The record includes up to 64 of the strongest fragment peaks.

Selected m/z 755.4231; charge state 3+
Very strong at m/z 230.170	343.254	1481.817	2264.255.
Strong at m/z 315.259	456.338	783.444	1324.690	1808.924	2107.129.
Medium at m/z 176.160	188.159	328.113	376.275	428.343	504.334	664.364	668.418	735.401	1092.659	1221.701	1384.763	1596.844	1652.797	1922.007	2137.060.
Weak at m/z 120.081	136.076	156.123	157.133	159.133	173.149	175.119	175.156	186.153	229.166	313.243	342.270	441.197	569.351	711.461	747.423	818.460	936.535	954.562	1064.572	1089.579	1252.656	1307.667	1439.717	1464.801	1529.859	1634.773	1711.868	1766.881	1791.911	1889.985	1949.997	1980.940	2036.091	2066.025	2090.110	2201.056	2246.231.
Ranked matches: {"(+229.16)-LLPDDPYEK(+229.16)AC(+57.02)QK(+229.16)": "almost certain"}
Modifications: a TMT 6/10/11-plex tag on the N-terminus, a TMT 6/10/11-plex tag on K9, carbamidomethylation on C11 and a TMT 6/10/11-plex tag on K13
Elemental formula: C93[13C]12H169N20[15N]3O29S
Calculated mass: 2263.2491 Da
Precursor error: -0.7 ppm
Explained intensity: 76%
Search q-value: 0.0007
Protein: Glutathione S-transferase omega-1 (GSTO1, P78417)
Protein positions: 102-114
Species: Homo sapiens
Stretches of unproven order: none
Fragment ions: 376.275 = y1; 504.334 = y2; 664.364 = y3; 735.401 = y4; 1092.659 = y5; 1221.701 = y6; 1384.763 = y7; 1481.817 = y8; 1596.844 = y9; 1711.868 = y10; 1808.924 = y11; 1922.007 = y12; 343.254 = b1; 456.338 = b2; 668.418 = b4; 783.444 = b5; 1529.859 = b9; 1464.801 = y8-NH3; 1791.911 = y11-NH3; 315.259 = a1; 428.343 = a2; 2264.255 = p; 328.113 = int PDD; 441.197 = int LPDD; 747.423 = int PYEK(+229.16); 818.460 = int PYEK(+229.16)A; 136.076 = Imm-Y; 230.170 = whole tag

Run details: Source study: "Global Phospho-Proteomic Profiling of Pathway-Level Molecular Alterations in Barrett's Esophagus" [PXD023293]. This one is from Homo sapiens. Sample details: material: esophageal biopsy; multiplexed: Barrett's esophagus, paired adjacent normal and non-Barrett's control biopsies. Proteolysis: trypsin. For these measurements the instrument was Q Exactive HF-X. Charge deconvolution was applied to those fragments whose charge was readable.